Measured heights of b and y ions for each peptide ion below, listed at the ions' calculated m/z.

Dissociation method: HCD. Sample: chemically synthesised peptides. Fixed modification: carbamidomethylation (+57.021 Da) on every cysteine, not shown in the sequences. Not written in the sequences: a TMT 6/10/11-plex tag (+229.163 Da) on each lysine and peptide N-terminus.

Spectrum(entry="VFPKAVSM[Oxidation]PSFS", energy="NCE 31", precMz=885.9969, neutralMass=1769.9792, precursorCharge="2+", peaks={253.12: (11, "y2"), 329.24: (58, "b1"), 340.15: (2, "y3"), 437.20: (55, "y4"), 476.31: (48, "b2"), 550.87: (49, "b6^2"), 573.36: (1, "b3"), 584.24: (3, "y5"), 594.38: (61, "b7^2"), 648.35: (2, "y10^2"), 667.90: (100, "b8^2"), 671.27: (2, "y6"), 716.43: (2, "b9^2"), 721.88: (2, "y11^2"), 759.94: (46, "b10^2"), 833.48: (40, "b11^2"), 930.62: (6, "b4"), 1001.65: (10, "b5"), 1100.72: (14, "b6"), 1187.76: (14, "b7"), 1295.69: (12, "y10"), 1334.79: (12, "b8"), 1442.76: (7, "y11")})

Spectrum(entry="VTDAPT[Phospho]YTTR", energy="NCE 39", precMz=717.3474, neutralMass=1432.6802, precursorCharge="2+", peaks={175.12: (37, "y1"), 276.17: (7, "y2"), 329.24: (30, "b1"), 377.21: (6, "y3"), 540.28: (16, "y4"), 545.31: (100, "b3"), 616.35: (41, "b4"), 713.40: (2, "b5")})

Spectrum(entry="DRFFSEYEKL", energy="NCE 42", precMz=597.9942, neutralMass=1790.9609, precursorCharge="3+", peaks={132.10: (6, "y1"), 251.15: (54, "b2^2"), 324.69: (8, "b3^2"), 345.20: (37, "b1"), 398.22: (7, "b4^2"), 441.74: (19, "b5^2"), 489.36: (100, "y2"), 501.30: (11, "b2"), 506.26: (70, "b6^2"), 587.79: (21, "b7^2"), 618.40: (65, "y3"), 648.37: (3, "b3"), 652.31: (41, "b8^2"), 724.39: (16, "y9^2"), 781.47: (52, "y4"), 795.44: (5, "b4"), 882.47: (6, "b5"), 910.51: (12, "y5"), 997.54: (18, "y6"), 1011.51: (26, "b6"), 1144.61: (5, "y7"), 1174.57: (7, "b7"), 1291.68: (6, "y8"), 1303.62: (18, "b8")})

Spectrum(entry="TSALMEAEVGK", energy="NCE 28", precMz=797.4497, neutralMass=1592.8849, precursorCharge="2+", peaks={331.22: (50, "b1"), 376.28: (31, "y1"), 418.25: (30, "b2"), 433.30: (100, "y2"), 489.29: (57, "b3"), 532.37: (63, "y3"), 602.37: (65, "b4"), 661.41: (29, "y4"), 732.45: (56, "y5"), 733.41: (45, "b5"), 861.49: (35, "y6"), 862.45: (43, "b6"), 933.49: (16, "b7"), 992.53: (31, "y7"), 1062.53: (30, "b8"), 1105.61: (17, "y8"), 1161.60: (20, "b9"), 1176.65: (7, "y9"), 1218.62: (6, "b10"), 1263.68: (14, "y10")})

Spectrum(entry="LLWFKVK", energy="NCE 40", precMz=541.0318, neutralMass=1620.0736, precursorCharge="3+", peaks={343.25: (100, "b1"), 376.28: (90, "y1"), 416.80: (17, "y3^2"), 456.34: (77, "b2"), 475.34: (59, "y2"), 490.34: (25, "y4^2"), 573.88: (18, "b5^2"), 583.38: (61, "y5^2"), 623.41: (12, "b6^2"), 639.92: (62, "y6^2"), 642.42: (38, "b3"), 789.49: (19, "b4"), 832.60: (10, "y3"), 979.67: (16, "y4"), 1165.75: (10, "y5")})

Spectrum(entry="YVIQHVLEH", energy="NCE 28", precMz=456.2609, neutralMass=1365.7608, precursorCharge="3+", peaks={156.08: (71, "y1"), 285.12: (13, "y2"), 317.67: (27, "y5^2"), 381.70: (3, "y6^2"), 393.23: (20, "b1"), 398.20: (31, "y3"), 435.76: (66, "b5^2"), 438.24: (3, "y7^2"), 485.29: (34, "b6^2"), 487.77: (1, "y8^2"), 492.30: (100, "b2"), 497.27: (44, "y4"), 541.83: (16, "b7^2"), 605.39: (88, "b3"), 606.35: (37, "b8^2"), 634.33: (45, "y5"), 733.44: (98, "b4"), 762.39: (6, "y6"), 870.50: (7, "b5"), 875.47: (2, "y7")})

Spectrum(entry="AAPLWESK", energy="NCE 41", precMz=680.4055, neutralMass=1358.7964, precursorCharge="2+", peaks={301.21: (83, "b1"), 372.24: (79, "b2"), 376.28: (100, "y1"), 463.31: (44, "y2"), 469.30: (12, "b3"), 582.38: (26, "b4"), 592.35: (31, "y3"), 768.46: (8, "b5"), 778.43: (34, "y4"), 891.51: (10, "y5"), 897.50: (11, "b6"), 988.57: (36, "y6"), 1059.60: (11, "y7")})

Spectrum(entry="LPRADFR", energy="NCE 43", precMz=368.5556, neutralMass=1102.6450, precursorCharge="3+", peaks={175.12: (51, "y1"), 298.71: (16, "b3^2"), 322.19: (100, "y2"), 332.68: (2, "y5^2"), 334.23: (2, "b4^2"), 343.25: (85, "b1"), 381.21: (14, "y6^2"), 391.74: (24, "b5^2"), 437.21: (10, "y3"), 465.27: (4, "b6^2"), 508.25: (18, "y4")})

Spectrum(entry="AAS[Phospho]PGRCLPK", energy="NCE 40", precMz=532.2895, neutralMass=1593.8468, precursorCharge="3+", peaks={237.17: (8, "y2^2"), 301.21: (16, "b1"), 372.24: (12, "b2"), 376.28: (37, "y1"), 425.21: (3, "b6^2"), 451.78: (5, "y5^2"), 473.33: (79, "y2"), 480.29: (4, "y6^2"), 528.81: (100, "y7^2"), 586.41: (8, "y3"), 746.44: (12, "y4")})

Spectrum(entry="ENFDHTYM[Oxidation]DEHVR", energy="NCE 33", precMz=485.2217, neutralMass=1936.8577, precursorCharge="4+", peaks={175.12: (52, "y1"), 206.13: (68, "y3^2"), 270.65: (82, "y4^2"), 274.19: (89, "y2"), 328.16: (7, "y5^2"), 359.21: (16, "b1"), 401.68: (9, "y6^2"), 401.85: (27, "y9^3"), 411.25: (80, "y3"), 436.71: (66, "b5^2"), 440.19: (5, "y10^3"), 473.26: (82, "b2"), 483.21: (25, "y7^2"), 487.23: (64, "b6^2"), 489.21: (2, "y11^3"), 533.73: (25, "y8^2"), 540.29: (20, "y4"), 555.57: (2, "b11^3"), 568.76: (30, "b7^2"), 602.26: (14, "y9^2"), 620.32: (25, "b3"), 642.28: (16, "b8^2"), 655.32: (30, "y5"), 659.78: (14, "y10^2"), 699.80: (48, "b9^2"), 733.31: (2, "y11^2"), 735.35: (100, "b4"), 764.32: (9, "b10^2"), 802.35: (9, "y6"), 872.41: (7, "b5"), 965.41: (2, "y7"), 1066.46: (2, "y8")})

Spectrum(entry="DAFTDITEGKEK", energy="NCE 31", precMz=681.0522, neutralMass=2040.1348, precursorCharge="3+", peaks={345.20: (26, "b1"), 376.28: (19, "y1"), 416.23: (13, "b2"), 431.79: (4, "y3^2"), 460.30: (58, "y4^2"), 505.32: (10, "y2"), 524.82: (15, "y5^2"), 563.30: (13, "b3"), 575.35: (19, "y6^2"), 631.89: (100, "y7^2"), 664.35: (7, "b4"), 689.40: (8, "y8^2"), 739.93: (15, "y9^2"), 768.92: (12, "b10^2"), 779.38: (72, "b5"), 813.46: (19, "y10^2"), 833.44: (21, "b11^2"), 848.98: (34, "y11^2"), 862.58: (2, "y3"), 892.46: (11, "b6"), 919.60: (11, "y4"), 993.51: (7, "b7"), 1048.64: (6, "y5"), 1122.55: (18, "b8"), 1149.69: (8, "y6"), 1179.57: (1, "b9"), 1262.77: (1, "y7"), 1377.80: (2, "y8"), 1478.85: (1, "y9")})

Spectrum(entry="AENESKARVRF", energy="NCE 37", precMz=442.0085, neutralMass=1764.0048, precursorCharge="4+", peaks={166.09: (9, "y1"), 301.21: (70, "b1"), 322.19: (9, "y2"), 364.90: (43, "y7^3"), 430.25: (100, "b2"), 445.93: (22, "y9^3"), 448.93: (13, "b8^3"), 481.95: (30, "b9^3"), 488.94: (43, "y10^3"), 544.29: (100, "b3"), 559.32: (13, "b6^2"), 594.83: (13, "b7^2"), 668.39: (9, "y9^2"), 673.34: (48, "b4"), 732.91: (9, "y10^2"), 760.37: (9, "b5")})

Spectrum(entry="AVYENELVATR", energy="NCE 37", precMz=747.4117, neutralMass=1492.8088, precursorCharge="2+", peaks={175.12: (71, "y1"), 276.17: (12, "y2"), 301.21: (100, "b1"), 347.20: (17, "y3"), 400.28: (63, "b2"), 446.27: (11, "y4"), 559.36: (29, "y5"), 563.34: (26, "b3"), 688.40: (5, "y6"), 692.38: (27, "b4"), 802.44: (17, "y7"), 806.42: (23, "b5"), 931.48: (8, "y8"), 935.47: (44, "b6"), 1048.55: (17, "b7"), 1094.55: (16, "y9"), 1147.62: (5, "b8"), 1193.62: (12, "y10"), 1218.66: (2, "b9"), 1319.70: (4, "b10")})

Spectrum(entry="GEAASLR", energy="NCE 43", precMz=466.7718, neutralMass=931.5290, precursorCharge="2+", peaks={175.12: (100, "y1"), 287.19: (11, "b1"), 288.20: (8, "y2"), 375.24: (4, "y3"), 416.23: (39, "b2"), 446.27: (7, "y4"), 487.27: (62, "b3"), 517.31: (30, "y5"), 558.31: (74, "b4"), 645.34: (55, "b5"), 646.35: (18, "y6")})